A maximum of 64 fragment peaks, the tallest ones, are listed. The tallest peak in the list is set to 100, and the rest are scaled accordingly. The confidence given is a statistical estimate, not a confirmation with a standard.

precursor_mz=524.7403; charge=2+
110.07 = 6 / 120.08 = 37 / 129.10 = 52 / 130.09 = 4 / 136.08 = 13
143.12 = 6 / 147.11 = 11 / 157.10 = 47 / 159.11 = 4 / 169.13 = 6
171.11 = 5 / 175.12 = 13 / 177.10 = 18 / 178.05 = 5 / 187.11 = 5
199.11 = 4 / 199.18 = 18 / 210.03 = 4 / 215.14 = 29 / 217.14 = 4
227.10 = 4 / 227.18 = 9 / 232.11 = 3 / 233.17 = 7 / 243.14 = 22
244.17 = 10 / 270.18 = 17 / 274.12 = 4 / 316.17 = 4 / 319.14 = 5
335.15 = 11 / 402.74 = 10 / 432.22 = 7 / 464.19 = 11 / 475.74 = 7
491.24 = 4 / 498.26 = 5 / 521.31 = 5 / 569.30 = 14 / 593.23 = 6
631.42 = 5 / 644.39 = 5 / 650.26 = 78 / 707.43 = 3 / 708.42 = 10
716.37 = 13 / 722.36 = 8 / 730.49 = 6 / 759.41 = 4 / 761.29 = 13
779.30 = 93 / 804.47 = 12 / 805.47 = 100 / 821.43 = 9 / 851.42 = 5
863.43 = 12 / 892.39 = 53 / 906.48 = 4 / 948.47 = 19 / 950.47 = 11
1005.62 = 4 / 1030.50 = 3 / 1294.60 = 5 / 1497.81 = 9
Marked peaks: 175.12 = y1 +R | 335.15 = y2 +C[+57.0215] | 464.19 = y3 +E | 593.23 = y4 +E | 650.26 = y5 +G | 779.30 = y6 +E | 892.39 = y7 +L | 157.10 = b1 +[+43.0058]-L | 270.18 = b2 +L | 761.29 = y6-H2O | 129.10 = a1 | 215.14 = LE-CO internal | 243.14 = LE internal
Top candidate: [+43.0058]-LLEGEEC[+57.0215]R
Assignment confidence: 85%
Mods: carbamylation on the N-terminus and carbamidomethylation on C7
Error: +0.5 ppm
Share of listed intensity explained: 47%

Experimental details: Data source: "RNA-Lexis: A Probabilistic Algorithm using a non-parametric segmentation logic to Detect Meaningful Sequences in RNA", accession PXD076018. The sample was prepared from Homo sapiens. Enzyme: trypsin. Instrument | Orbitrap Exploris 480. These are deconvoluted peaks, so an ion of higher charge, the precursor included, can appear at its 1+ m/z.